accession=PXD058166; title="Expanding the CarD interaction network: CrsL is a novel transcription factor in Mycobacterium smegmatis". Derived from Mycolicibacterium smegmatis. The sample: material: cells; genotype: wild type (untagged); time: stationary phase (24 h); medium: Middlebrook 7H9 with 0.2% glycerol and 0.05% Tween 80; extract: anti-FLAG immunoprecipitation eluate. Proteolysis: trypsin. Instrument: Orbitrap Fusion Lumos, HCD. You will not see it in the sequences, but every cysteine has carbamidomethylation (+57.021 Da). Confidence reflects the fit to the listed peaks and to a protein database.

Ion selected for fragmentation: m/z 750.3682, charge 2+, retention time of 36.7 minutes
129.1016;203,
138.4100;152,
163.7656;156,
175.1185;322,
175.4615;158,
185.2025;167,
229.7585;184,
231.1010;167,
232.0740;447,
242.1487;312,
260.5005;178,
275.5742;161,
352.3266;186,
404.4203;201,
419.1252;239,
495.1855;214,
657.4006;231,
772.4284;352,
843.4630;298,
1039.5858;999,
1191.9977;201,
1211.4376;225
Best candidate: ACNDPVADQLLQR
Probability: 99%
Mods: only the fixed ones | Monoisotopic mass: 1498.7198 Da | Error: +1.3 ppm | Backbone bonds with an ion: 6 of 12 | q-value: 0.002 | Species: Mycolicibacterium smegmatis | Residues the ladder does not order: A1-C2, N3-D4, P5-V6, Q9-Q12
Explained peaks: {"175.1185": "y1", "232.0740": "b2", "242.1487": "int QL", "657.4006": "y5", "772.4284": "y6", "843.4630": "y7", "1039.5858": "y9"}